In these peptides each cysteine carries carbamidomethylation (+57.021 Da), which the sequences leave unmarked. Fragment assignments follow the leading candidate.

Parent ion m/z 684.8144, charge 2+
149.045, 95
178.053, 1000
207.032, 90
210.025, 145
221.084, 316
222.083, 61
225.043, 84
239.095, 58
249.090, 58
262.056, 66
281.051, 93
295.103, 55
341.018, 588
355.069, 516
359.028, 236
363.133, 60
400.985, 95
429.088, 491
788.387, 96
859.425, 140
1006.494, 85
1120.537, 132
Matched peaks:
b2: 249.090
b3: 363.133
y7: 788.387
y8: 859.425
y9: 1006.494
y10: 1120.537
Best candidate: TM[Oxidation]NFANEAGEIR
Probability: 90%
Other candidates: none
Modifications: oxidation on M2 | Molecular formula: C56H89N17O21S | Theoretical neutral mass: 1367.6140 Da | Precursor error: +0.2 ppm | Share of listed intensity explained: 13% | Bonds covered: 4 of 11 | Observed mass: 1367.614 Da | Order taken from the database: T1-M2, N6-R12

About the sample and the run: Experimental condition: material: biological traces on historical clothing; extract: SDS-PAGE single band, trypsin digest. The protein sample was treated with trypsin for digestion. The instrument in this experiment was Orbitrap Astral.